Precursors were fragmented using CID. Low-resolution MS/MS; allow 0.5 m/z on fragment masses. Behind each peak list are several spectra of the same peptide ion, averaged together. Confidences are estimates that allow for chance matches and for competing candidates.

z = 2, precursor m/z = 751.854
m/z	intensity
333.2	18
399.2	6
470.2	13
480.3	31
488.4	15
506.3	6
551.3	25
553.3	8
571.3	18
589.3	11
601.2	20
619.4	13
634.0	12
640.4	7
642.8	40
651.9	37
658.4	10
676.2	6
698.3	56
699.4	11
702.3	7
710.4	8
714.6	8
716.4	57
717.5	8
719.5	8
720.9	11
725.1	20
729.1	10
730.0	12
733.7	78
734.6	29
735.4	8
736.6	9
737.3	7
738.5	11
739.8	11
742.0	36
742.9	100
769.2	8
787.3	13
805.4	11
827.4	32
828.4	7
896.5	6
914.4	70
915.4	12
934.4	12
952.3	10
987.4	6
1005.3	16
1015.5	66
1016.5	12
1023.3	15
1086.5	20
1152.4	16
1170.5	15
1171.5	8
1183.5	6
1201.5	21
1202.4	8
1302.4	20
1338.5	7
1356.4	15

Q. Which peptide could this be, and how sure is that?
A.
  SLTDATSEFAFGEK - confident

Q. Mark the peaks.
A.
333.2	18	y3
399.2	6	b4-18
470.2	13	b5-18
480.3	31	y4
488.4	15	unassigned
506.3	6	unassigned
551.3	25	y5
553.3	8	unassigned
571.3	18	b6-18
589.3	11	b6
601.2	20	y11^2
619.4	13	unassigned
634.0	12	unassigned
640.4	7	unassigned
642.8	40	y12-18^2
651.9	37	y12^2
658.4	10	unassigned
676.2	6	b7
698.3	56	y6
699.4	11	y6 iso1
702.3	7	unassigned
710.4	8	unassigned
714.6	8	unassigned
716.4	57	unassigned
717.5	8	unassigned
719.5	8	unassigned
720.9	11	unassigned
725.1	20	unassigned
729.1	10	unassigned
730.0	12	unassigned
733.7	78	unassigned
734.6	29	unassigned
735.4	8	unassigned
736.6	9	unassigned
737.3	7	unassigned
738.5	11	unassigned
739.8	11	unassigned
742.0	36	unassigned
742.9	100	prec-18^2
769.2	8	unassigned
787.3	13	b8-18
805.4	11	b8
827.4	32	y7
828.4	7	y7 iso1
896.5	6	y8-18
914.4	70	y8
915.4	12	y8 iso1
934.4	12	b9-18
952.3	10	b9
987.4	6	unassigned
1005.3	16	unassigned
1015.5	66	y9
1016.5	12	y9 iso1
1023.3	15	unassigned
1086.5	20	y10
1152.4	16	unassigned
1170.5	15	b11
1171.5	8	b11 iso1
1183.5	6	y11-18
1201.5	21	y11
1202.4	8	y11 iso1
1302.4	20	unassigned
1338.5	7	b13-18
1356.4	15	unassigned

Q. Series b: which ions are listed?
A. b6, b7, b8, b9 and b11.